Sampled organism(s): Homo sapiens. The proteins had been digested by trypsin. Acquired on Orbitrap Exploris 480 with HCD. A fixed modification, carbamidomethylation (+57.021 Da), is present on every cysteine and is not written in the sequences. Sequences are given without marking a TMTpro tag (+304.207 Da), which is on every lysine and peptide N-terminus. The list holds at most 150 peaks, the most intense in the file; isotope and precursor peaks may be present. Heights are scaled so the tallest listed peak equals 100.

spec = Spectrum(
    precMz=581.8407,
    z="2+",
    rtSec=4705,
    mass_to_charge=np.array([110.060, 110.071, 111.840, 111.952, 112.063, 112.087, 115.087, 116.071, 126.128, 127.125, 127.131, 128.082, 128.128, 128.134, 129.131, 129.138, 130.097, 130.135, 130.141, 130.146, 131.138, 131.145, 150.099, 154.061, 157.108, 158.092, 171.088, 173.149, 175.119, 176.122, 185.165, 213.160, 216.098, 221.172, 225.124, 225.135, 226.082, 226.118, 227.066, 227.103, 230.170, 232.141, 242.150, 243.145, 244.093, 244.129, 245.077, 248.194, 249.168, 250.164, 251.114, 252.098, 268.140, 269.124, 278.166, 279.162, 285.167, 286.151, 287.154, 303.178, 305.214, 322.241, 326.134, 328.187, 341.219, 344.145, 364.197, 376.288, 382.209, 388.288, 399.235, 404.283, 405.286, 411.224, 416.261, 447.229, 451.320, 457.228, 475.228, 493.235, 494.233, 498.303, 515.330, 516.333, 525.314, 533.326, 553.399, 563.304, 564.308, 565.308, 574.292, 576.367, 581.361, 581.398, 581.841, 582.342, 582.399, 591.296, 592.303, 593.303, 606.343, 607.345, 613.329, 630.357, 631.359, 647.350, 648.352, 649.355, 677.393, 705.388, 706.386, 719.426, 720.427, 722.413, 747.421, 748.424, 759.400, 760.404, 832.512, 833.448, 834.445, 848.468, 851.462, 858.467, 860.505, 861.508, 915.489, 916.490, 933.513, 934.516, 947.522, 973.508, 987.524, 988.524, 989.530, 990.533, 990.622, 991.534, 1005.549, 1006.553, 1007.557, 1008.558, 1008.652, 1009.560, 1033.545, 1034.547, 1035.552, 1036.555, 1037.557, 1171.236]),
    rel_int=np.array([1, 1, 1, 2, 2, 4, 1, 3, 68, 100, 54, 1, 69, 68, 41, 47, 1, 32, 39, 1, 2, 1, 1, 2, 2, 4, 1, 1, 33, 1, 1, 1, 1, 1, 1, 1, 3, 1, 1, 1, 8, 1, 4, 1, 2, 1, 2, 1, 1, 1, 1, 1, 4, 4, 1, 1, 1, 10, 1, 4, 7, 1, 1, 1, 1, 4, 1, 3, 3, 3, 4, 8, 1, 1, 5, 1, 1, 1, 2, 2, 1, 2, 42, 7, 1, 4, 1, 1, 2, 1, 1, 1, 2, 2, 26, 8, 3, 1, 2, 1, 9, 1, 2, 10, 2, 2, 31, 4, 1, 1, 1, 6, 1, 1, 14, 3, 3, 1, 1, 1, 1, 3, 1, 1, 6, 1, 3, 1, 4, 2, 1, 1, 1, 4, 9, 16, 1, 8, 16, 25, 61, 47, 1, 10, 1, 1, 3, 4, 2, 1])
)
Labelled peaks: y1 175.119 | y2 303.178 | y3 416.261 | y4 515.330 | y5 630.357 | y6 759.400 | b1 404.283 | b2 533.326 | b3 648.352 | b4 747.421 | b5 860.505 | y1-18 157.108 | y1-17 158.092 | y2-18 285.167 | y2-17 286.151 | y3-17 399.235 | y4-17 498.303 | y5-17 613.329 | a1 376.288 | a4 719.426 | a5 832.512 | p^2 581.841 | EDV-18 internal 326.134 | DVL internal 328.187 | VLQ internal 341.219 | EDV internal 344.145 | EDVL internal 457.228 | R-17 immonium 112.087 | whole tag 305.214 | reporter ion 126.128 | reporter ion 127.125 | reporter ion 127.131 | reporter ion 128.128 | reporter ion 128.134 | reporter ion 129.131 | reporter ion 129.138 | reporter ion 130.135 | reporter ion 130.141 | reporter ion 130.146 | reporter ion 131.138 | reporter ion 131.145 | y1+i 176.122 | y2-17+i 287.154 | b1+i 405.286 | y4+i 516.333 | p^2+i 582.342 | y5+i 631.359 | b3+i 649.355 | a4+i 720.427 | b4+i 748.424 | y6+i 760.404 | b5+i 861.508
Best hit: VEDVLQR
ID confidence: 99%
Close rivals: n/a
Modified residues: only the fixed ones
Formula: C44[13C]7H88N12[15N]2O16
Precursor error: -0.8 ppm
Explained intensity: 70%
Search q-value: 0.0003
Order not shown by the fragments: none